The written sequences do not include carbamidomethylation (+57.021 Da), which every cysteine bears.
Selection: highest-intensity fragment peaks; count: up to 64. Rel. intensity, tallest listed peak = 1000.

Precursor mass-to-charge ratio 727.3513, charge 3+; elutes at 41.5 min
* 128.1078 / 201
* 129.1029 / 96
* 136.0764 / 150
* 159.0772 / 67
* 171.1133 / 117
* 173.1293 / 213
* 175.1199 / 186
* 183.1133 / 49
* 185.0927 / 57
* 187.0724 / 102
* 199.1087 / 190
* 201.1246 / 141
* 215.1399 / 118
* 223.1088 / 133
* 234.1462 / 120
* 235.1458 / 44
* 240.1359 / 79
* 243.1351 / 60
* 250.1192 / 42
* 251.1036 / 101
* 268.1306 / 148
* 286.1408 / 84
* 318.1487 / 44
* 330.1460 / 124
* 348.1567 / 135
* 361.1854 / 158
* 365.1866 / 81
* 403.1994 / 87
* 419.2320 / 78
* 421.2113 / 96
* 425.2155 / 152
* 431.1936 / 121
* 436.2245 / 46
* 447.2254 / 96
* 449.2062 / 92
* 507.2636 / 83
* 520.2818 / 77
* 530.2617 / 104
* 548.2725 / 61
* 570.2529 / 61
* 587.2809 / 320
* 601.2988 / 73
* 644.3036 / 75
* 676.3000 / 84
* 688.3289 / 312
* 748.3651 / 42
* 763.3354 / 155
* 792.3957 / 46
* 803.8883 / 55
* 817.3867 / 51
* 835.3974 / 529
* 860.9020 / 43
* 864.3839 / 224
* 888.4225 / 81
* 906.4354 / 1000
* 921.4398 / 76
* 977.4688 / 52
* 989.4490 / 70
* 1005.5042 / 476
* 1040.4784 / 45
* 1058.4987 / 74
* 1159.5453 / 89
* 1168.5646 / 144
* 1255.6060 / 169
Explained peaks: 175.1199 -> y1, 361.1854 -> y3, 587.2809 -> y5, 688.3289 -> y6, 835.3974 -> y7, 906.4354 -> y8, 1005.5042 -> y9, 1168.5646 -> y10, 1255.6060 -> y11, 570.2529 -> y5-NH3, 817.3867 -> y7-H2O, 888.4225 -> y8-H2O, 159.0772 -> EG-CO internal, 171.1133 -> VA internal, 185.0927 -> PS internal, 187.0724 -> EG internal, 199.1087 -> TP internal, 215.1399 -> IT internal, 223.1088 -> SY-CO internal, 251.1036 -> SY internal, 268.1306 -> TPS-H2O internal, 286.1408 -> TPS internal, 330.1460 -> PSY-H2O internal, 348.1567 -> PSY internal, 419.2320 -> VAFT internal, 421.2113 -> SYVA internal, 447.2254 -> PSYV internal, 449.2062 -> TPSY internal, 136.0764 -> imm. Y
Sequence: (carb)-DQGNRITPSYVAFTPEGER
Reliability: 99%
Modified residues: carbamylation on the N-terminus; Matched intensity: 63%; Cleavages seen: 9 of 18; Precursor neutral mass: 2179.032 Da

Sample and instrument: The sample under study is from Homo sapiens. Fragmentation mode: HCD.